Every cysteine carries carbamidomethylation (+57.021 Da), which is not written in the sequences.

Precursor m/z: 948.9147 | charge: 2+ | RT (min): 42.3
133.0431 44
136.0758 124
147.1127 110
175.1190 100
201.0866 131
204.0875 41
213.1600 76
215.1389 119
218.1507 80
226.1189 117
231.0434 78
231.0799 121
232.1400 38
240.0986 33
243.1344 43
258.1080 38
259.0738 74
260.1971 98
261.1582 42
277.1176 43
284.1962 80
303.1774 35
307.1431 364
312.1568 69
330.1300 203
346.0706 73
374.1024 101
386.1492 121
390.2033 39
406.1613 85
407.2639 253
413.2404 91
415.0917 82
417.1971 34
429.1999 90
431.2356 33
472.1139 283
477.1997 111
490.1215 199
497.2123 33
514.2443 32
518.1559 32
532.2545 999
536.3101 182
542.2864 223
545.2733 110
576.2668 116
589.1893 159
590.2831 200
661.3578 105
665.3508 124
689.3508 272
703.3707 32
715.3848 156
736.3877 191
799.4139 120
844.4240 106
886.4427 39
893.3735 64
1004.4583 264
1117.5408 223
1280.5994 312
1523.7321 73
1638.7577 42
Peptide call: M[+15.9949]E[-18.0106]DSGVYLCEGINQAGR [90%]
Formula: C77H121N23O29S2 | Monoisotopic mass: 1895.8142 Da | Intensity explained: 25% | Cleavages seen: 13 of 16 | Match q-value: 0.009 | Species: Homo sapiens | Precursor neutral mass: 1895.815 Da
Ion assignments: 133.0431 -> immonium C(cam), 136.0758 -> immonium Y, 175.1190 -> y1, 231.0799 -> a2, 232.1400 -> y2, 259.0738 -> b2, 303.1774 -> y3, 374.1024 -> b3, 431.2356 -> y4, 518.1559 -> b5, 545.2733 -> y5, 715.3848 -> y7, 844.4240 -> y8, 893.3735 -> b8, 1004.4583 -> y9, 1117.5408 -> y10, 1280.5994 -> y11, 1523.7321 -> y14, 1638.7577 -> y15

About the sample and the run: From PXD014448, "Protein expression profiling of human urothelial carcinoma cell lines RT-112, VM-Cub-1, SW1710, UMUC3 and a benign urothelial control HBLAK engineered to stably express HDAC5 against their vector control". The sample was prepared from Homo sapiens. Sample details: strain: SW1710; material: cultured cells; genotype: empty vector control; health: urothelial carcinoma; medium: DMEM GlutaMAX with 10% fetal calf serum. Digestion: trypsin. These are HCD spectra acquired on Q Exactive.